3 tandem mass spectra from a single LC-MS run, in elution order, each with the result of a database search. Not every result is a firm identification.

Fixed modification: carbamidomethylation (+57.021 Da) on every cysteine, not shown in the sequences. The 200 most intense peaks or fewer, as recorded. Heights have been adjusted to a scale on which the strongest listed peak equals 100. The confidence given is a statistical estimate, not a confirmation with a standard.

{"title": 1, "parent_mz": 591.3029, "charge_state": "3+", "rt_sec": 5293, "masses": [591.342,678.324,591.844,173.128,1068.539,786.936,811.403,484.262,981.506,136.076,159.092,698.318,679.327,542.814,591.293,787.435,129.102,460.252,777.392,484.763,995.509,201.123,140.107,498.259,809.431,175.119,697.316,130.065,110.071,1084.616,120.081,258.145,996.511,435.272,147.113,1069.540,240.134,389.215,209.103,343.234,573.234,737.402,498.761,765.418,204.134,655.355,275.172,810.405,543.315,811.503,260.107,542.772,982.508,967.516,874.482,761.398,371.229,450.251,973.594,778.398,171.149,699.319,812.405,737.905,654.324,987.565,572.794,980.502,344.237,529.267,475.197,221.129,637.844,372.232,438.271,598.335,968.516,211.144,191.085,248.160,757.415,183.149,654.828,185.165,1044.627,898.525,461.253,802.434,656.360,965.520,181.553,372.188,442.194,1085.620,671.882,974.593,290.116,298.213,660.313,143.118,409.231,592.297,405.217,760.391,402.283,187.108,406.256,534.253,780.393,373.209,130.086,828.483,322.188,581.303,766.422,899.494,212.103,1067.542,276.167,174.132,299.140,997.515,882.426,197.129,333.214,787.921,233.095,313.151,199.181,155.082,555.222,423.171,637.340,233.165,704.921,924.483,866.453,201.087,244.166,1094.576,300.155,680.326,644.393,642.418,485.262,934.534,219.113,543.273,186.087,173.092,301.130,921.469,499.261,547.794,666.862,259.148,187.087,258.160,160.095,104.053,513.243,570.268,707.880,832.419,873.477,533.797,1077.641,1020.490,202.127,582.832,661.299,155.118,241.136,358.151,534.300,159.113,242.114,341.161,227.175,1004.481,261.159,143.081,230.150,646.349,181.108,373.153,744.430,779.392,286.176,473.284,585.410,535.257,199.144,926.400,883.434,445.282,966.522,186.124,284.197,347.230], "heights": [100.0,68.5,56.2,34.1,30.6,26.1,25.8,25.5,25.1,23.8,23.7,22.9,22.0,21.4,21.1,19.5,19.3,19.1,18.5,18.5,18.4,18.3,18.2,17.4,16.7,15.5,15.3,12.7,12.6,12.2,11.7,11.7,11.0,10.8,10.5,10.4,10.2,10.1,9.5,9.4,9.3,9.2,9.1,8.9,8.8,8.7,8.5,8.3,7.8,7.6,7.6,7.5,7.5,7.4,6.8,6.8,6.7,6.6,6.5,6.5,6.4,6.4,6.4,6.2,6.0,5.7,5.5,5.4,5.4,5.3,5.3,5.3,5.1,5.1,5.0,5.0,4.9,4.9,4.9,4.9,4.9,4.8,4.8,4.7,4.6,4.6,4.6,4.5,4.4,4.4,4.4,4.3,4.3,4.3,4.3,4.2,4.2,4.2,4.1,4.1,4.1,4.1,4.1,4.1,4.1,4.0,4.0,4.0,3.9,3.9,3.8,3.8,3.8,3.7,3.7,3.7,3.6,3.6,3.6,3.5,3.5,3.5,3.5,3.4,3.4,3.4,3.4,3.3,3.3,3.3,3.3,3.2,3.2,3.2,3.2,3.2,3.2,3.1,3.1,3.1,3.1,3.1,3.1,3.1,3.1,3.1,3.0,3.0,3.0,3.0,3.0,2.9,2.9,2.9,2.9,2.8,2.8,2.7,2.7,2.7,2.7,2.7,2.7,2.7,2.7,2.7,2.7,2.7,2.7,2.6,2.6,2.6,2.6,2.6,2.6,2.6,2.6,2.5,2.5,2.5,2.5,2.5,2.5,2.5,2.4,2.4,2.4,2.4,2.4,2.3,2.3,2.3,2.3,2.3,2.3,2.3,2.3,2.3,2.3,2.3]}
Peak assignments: 147.11 = y1 +K, 204.13 = y2 +G, 275.17 = y3 +A, 389.22 = y4 +N, 460.25 = y5 +A, 678.32 = y7 +SM, 777.39 = y8 +V, 1020.49 = y10 +GW, 298.21 = b2 +LK[Propionyl], 435.27 = b3 +H, 598.34 = b4 +Y, 655.36 = b5 +G, 809.43 = b7 +PG, 405.22 = b7++, 995.51 = b8 +W, 498.26 = b8++, 1094.58 = b9 +V, 547.79 = b9++, 129.10 = y1-H2O, 130.09 = y1-NH3, 186.12 = y2-H2O, 187.11 = y2-NH3, 258.15 = y3-NH3, 372.19 = y4-NH3, 660.31 = y7-H2O, 661.30 = y7-NH3, 581.30 = b4-NH3, 637.34 = b5-H2O, 967.52 = a8, 212.10 = int. GPG, 290.12 = int. SMA, 341.16 = int. PGW, 358.15 = int. HYG, 104.05 = imm(M), 110.07 = imm(H), 136.08 = imm(Y), 159.09 = imm(W), 160.10 = imm(W) isotope, 259.15 = y3-NH3 isotope, 461.25 = y5 isotope, 498.76 = b8++ isotope, 499.26 = b8++ 2nd isotope, 656.36 = b5 isotope, 679.33 = y7 isotope, 680.33 = y7 2nd isotope, 778.40 = y8 isotope, 968.52 = a8 isotope, 996.51 = b8 isotope, 997.52 = b8 2nd isotope
Candidate: LK[Propionyl]HYGPGWVSMANAGK (confidence 90%)
Error: -0.4 ppm; Bond coverage: 13 of 15; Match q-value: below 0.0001; Protein match: Peptidyl-prolyl cis-trans isomerase B (PPIB, P23284); Residues: 130-145; Protein's organism: Homo sapiens; Order not shown by the fragments: L1-K2, S10-M11

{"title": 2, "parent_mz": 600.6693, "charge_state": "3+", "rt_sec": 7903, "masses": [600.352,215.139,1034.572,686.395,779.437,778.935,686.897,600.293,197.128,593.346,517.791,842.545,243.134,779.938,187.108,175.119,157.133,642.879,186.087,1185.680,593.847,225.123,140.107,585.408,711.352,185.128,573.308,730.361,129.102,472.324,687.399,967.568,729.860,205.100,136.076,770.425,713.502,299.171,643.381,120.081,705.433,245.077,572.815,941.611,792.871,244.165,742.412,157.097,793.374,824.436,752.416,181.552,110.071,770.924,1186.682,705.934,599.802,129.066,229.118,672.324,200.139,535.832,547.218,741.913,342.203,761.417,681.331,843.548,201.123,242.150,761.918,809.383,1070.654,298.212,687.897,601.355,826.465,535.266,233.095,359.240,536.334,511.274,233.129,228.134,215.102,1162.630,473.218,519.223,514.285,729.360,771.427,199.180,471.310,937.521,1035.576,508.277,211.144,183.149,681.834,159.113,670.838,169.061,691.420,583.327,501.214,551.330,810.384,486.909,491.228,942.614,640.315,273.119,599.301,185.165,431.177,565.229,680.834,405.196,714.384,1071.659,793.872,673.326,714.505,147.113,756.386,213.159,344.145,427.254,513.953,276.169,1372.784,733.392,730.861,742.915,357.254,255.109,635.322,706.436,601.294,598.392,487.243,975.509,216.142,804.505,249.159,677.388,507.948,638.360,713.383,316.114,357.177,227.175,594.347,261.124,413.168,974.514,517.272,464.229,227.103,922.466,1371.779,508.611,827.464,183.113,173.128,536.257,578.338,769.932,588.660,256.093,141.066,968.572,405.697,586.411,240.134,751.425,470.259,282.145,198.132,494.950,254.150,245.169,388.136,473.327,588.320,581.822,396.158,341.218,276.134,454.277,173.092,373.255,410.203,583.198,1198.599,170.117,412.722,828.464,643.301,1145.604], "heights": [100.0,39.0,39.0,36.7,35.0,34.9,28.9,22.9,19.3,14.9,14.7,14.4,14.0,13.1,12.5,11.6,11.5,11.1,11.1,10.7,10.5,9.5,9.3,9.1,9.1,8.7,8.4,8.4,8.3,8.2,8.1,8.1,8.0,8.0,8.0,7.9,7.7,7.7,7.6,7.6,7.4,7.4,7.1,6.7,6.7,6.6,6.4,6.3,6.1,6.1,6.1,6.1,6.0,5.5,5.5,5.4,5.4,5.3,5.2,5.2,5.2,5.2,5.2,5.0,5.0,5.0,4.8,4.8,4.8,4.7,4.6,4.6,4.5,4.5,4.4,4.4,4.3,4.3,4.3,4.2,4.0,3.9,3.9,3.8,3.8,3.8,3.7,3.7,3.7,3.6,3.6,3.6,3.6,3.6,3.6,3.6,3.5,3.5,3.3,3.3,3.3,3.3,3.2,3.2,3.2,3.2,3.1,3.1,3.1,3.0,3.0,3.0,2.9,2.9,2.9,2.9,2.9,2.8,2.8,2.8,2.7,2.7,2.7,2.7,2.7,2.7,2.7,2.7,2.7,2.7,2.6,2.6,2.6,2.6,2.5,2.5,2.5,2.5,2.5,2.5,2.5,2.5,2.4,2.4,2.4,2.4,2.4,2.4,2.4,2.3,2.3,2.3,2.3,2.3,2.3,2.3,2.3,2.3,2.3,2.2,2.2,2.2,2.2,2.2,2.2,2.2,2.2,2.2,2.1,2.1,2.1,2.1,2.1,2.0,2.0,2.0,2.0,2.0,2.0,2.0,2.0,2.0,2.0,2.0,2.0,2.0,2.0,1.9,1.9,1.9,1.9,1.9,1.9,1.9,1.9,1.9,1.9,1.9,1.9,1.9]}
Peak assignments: 175.12 = y1 +R, 359.24 = y2 +K[Propionyl], 472.32 = y3 +I, 585.41 = y4 +L, 713.50 = y5 +K, 357.25 = y5++, 842.55 = y6 +E, 941.61 = y7 +V, 471.31 = y7++, 1070.65 = y8 +E, 535.83 = y8++, 1185.68 = y9 +D, 593.35 = y9++, 642.88 = y10++ +V, 1371.78 = y11 +S, 686.40 = y11++, 778.94 = y13++ +GQ, 243.13 = b2 +EI, 677.39 = y11-H2O++, 741.91 = y12-NH3++, 769.93 = y13-H2O++, 770.43 = y13-NH3++, 826.47 = y14-H2O++, 225.12 = b2-H2O, 282.15 = b3-H2O, 410.20 = b4-H2O, 215.14 = a2, 255.11 = int. GQS-H2O, 273.12 = int. GQS, 299.17 = int. IGQ, 344.15 = int. VDE, 431.18 = int. SVDE, 216.14 = a2 isotope, 473.33 = y3 isotope, 536.33 = y8++ isotope, 586.41 = y4 isotope, 593.85 = y9++ isotope, 594.35 = y9++ 2nd isotope, 643.38 = y10++ isotope, 686.90 = y11++ isotope, 687.40 = y11++ 2nd isotope, 687.90 = y11++ 3rd isotope, 714.51 = y5 isotope, 742.41 = y12-NH3++ isotope, 742.92 = y12-NH3++ 2nd isotope, 770.92 = y13-NH3++ isotope, 771.43 = y13-NH3++ 2nd isotope, 779.44 = y13++ isotope, 779.94 = y13++ 2nd isotope, 843.55 = y6 isotope, 942.61 = y7 isotope, 1071.66 = y8 isotope, 1186.68 = y9 isotope, 1372.78 = y11 isotope
Candidate: EIGQSVDEVEKLIK[Propionyl]R as its M+1 isotope (confidence 90%)
Bond coverage: 12 of 14; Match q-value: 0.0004; Protein match: Spectrin beta chain, non-erythrocytic 1 (SPTBN1, Q01082); Residues: 2044-2058; Protein's organism: Homo sapiens; Order not shown by the fragments: E1-I2, G3-Q4

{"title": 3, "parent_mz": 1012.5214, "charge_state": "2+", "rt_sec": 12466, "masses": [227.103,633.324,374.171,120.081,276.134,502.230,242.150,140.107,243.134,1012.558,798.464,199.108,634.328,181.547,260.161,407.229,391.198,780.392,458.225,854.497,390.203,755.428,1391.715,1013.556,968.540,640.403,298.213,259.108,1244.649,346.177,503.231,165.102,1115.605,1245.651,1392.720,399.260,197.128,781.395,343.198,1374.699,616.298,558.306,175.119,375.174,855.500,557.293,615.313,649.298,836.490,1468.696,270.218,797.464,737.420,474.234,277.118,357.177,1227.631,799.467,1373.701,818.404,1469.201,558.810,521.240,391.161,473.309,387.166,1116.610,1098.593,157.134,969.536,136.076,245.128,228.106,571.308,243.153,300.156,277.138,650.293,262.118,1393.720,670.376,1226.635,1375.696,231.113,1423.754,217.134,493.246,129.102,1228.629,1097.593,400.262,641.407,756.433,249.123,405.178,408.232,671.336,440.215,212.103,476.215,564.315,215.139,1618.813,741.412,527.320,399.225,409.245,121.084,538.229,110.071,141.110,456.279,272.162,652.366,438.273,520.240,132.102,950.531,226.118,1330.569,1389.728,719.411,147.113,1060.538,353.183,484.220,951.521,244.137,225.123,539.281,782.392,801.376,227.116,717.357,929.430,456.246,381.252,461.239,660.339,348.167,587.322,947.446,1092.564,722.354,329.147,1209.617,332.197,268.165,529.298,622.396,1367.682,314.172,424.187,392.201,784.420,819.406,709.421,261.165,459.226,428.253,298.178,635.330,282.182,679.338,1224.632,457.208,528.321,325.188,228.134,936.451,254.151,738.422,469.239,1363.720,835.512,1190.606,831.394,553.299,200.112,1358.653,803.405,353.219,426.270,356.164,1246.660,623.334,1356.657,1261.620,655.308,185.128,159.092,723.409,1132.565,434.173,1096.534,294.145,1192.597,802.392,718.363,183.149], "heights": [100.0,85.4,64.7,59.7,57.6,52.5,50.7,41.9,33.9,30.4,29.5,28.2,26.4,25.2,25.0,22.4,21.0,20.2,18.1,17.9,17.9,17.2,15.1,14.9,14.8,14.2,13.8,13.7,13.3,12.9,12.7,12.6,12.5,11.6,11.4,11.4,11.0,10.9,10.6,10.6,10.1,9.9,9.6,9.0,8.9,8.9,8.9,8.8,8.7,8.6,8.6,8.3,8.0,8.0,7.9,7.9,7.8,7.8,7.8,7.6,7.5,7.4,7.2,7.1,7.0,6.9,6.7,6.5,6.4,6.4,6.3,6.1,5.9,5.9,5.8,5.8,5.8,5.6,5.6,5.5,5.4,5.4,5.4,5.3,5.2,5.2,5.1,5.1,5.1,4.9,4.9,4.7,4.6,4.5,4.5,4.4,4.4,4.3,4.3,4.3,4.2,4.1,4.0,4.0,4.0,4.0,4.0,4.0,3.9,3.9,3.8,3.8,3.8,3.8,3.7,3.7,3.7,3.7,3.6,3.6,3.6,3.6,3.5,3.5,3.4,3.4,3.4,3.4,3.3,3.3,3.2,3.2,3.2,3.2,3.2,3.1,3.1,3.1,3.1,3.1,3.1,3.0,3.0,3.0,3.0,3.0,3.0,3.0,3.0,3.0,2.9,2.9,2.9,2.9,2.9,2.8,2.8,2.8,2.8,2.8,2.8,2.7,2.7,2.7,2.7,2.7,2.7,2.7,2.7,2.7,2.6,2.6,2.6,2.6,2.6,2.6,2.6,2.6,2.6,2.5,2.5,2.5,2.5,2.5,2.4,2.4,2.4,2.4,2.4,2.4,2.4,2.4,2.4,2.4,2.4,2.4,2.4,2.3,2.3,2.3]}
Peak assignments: 132.10 = y1 +L, 260.16 = y2 +Q, 407.23 = y3 +F, 633.32 = y5 +PE, 780.39 = y6 +F, 298.21 = b2 +K[Propionyl]L, 399.26 = b3 +T, 456.28 = b4 +G, 640.40 = b5 +K[Propionyl], 755.43 = b6 +D, 854.50 = b7 +V, 968.54 = b8 +N, 1115.61 = b9 +F, 558.31 = b9++, 1244.65 = b10 +E, 1391.72 = b11 +F, 242.15 = y2-H2O, 243.13 = y2-NH3, 390.20 = y3-NH3, 615.31 = y5-H2O, 616.30 = y5-NH3, 381.25 = b3-H2O, 438.27 = b4-H2O, 622.40 = b5-H2O, 737.42 = b6-H2O, 836.49 = b7-H2O, 950.53 = b8-H2O, 951.52 = b8-NH3, 1097.59 = b9-H2O, 1098.59 = b9-NH3, 1226.64 = b10-H2O, 1227.63 = b10-NH3, 1373.70 = b11-H2O, 1374.70 = b11-NH3, 157.13 = a1, 270.22 = a2, 1363.72 = a11, 254.15 = int. LTG-H2O, 272.16 = int. LTG, 325.19 = int. TGK[Propionyl]-H2O, 329.15 = int. DVN, 343.20 = int. TGK[Propionyl], 357.18 = int. GK[Propionyl]D, 374.17 = int. EFP, 387.17 = int. EFQ-H2O, 391.16 = int. NFE, 399.23 = int. K[Propionyl]DV, 405.18 = int. EFQ, 424.19 = int. FEF, 456.25 = int. GK[Propionyl]DV, 458.23 = int. TGK[Propionyl]D, 476.22 = int. DVNF, 502.23 = int. PEFQ, 521.24 = int. FEFP, 538.23 = int. NFEF, 120.08 = imm(F), 121.08 = imm(F) isotope, 243.15 = y2-H2O isotope, 244.14 = y2-NH3 isotope, 261.17 = y2 isotope, 375.17 = int. EFP isotope, 400.26 = b3 isotope, 408.23 = y3 isotope, 459.23 = int. TGK[Propionyl]D isotope, 503.23 = int. PEFQ isotope, 558.81 = b9++ isotope, 634.33 = y5 isotope, 635.33 = y5 2nd isotope, 641.41 = b5 isotope, 738.42 = b6-H2O isotope, 756.43 = b6 isotope, 781.40 = y6 isotope, 782.39 = y6 2nd isotope, 855.50 = b7 isotope, 969.54 = b8 isotope, 1116.61 = b9 isotope, 1228.63 = b10-NH3 isotope, 1245.65 = b10 isotope, 1246.66 = b10 2nd isotope, 1375.70 = b11-NH3 isotope, 1392.72 = b11 isotope, 1393.72 = b11 2nd isotope
Candidate: K[Propionyl]LTGK[Propionyl]DVNFEFPEFQL (confidence 55%); else [Propionyl]-KLTGK[Propionyl]DVNFEFPEFQL (confidence 35%)
Protein match: Small ribosomal subunit protein eS7 (RPS7, P62081); Residues: 179-194; Protein's organism: Homo sapiens

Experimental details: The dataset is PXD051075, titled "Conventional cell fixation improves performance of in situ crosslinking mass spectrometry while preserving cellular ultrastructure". Species in the dataset: Escherichia coli and Homo sapiens. Sample conditions: strain: A549; material: cells; treatment: 4% formaldehyde fixation; dose: 1 mM labeling reagent; time: 30 min labeling; medium: Ham's F-12K with 10% FBS. Digested with trypsin. Fragmentation by HCD; spectra measured on Orbitrap Eclipse.